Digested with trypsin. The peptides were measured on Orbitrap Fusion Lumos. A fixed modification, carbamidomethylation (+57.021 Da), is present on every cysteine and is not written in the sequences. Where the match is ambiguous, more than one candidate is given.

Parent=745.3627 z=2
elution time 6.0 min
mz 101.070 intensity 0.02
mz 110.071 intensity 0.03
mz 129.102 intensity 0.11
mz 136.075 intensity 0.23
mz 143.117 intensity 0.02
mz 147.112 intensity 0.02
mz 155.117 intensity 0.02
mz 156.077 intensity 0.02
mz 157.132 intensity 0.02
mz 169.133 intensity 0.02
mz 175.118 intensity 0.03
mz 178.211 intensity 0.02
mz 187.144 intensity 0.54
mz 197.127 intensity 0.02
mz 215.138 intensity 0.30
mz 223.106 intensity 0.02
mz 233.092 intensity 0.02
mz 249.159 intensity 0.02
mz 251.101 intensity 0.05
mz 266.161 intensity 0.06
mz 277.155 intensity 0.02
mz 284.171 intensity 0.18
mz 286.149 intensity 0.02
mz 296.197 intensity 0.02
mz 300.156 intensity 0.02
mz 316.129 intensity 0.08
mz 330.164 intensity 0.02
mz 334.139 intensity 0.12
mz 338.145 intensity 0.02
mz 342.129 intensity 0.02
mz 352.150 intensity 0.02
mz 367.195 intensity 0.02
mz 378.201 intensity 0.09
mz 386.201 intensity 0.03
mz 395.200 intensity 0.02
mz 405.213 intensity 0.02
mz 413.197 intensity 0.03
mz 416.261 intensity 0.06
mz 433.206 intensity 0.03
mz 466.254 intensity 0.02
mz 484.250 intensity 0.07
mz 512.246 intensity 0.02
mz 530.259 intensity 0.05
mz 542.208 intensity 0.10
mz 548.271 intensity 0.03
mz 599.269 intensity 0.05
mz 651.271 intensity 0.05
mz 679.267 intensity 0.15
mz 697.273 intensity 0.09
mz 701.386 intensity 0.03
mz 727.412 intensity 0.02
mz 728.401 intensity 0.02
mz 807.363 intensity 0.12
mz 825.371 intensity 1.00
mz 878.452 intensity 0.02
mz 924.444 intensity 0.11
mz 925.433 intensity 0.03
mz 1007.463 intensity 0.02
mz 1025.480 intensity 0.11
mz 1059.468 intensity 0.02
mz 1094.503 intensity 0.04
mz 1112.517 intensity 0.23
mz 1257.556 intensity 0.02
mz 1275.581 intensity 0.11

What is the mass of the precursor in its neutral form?
1488.711 Da, obtained as 2 × (m/z − 1.00728).

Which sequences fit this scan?
TLYSTVPEDAEHK (near certain)

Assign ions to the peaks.
825.371 y7, 187.144 a2, 215.138 b2, 1112.517 y10, 136.075 Y immonium, 284.171 y2, 679.267 PEDAEH internal, 334.139 YST-H2O internal, 807.363 y7-H2O, 1275.581 y11, 1025.480 y9, 129.102 y1-H2O, 924.444 y8, 542.208 PEDAE internal, 378.201 b3, 484.250 y4, 266.161 y2-H2O, 251.101 YS internal, 1094.503 y10-H2O, 110.071 H immonium, 548.271 b5-H2O, 342.129 PED internal, 352.150 YST internal, 395.200 y3-H2O, 233.092 YS-H2O internal, 249.159 LY-CO internal, 338.145 AEH internal, 277.155 LY internal, 223.106 YS-CO internal, 197.127 b2-H2O, 147.112 y1